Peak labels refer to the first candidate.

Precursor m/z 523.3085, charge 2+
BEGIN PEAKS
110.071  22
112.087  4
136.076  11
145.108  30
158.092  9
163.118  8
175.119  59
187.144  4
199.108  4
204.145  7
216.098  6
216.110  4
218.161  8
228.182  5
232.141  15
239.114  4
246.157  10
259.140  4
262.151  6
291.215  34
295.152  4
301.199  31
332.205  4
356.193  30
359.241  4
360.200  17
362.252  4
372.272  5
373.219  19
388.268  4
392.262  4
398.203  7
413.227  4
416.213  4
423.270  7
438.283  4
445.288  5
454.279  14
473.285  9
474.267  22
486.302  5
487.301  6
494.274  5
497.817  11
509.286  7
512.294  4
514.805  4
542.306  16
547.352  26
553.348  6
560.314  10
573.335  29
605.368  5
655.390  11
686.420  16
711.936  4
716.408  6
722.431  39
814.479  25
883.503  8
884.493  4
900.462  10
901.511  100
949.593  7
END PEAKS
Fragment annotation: 112.087 (immonium R-NH3), 145.108 (whole tag), 158.092 (y1-NH3), 175.119 (y1), 204.145 (a1), 232.141 (b1), 259.140 (y2-NH3), 332.205 (a2), 356.193 (y3-NH3), 360.200 (b2), 373.219 (y3), 445.288 (a3), 473.285 (b3), 486.302 (y4), 542.306 (b4-H2O), 560.314 (b4), 573.335 (y5), 655.390 (b5-H2O), 686.420 (y6), 814.479 (y7)
Putative peptide: (itraq4)-SQISIPTR - very strong, 99%
Molecular formula: C42[13C]3H80N13[15N]O14
Calculated monoisotopic mass: 1044.6049 Da
Mass error: -2.4 ppm
Order not shown by the fragments: P6-T7

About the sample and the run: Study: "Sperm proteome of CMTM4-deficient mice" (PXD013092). The sample under study is from Mus musculus. Protease for the digest: trypsin. Instrument for these spectra: Q Exactive.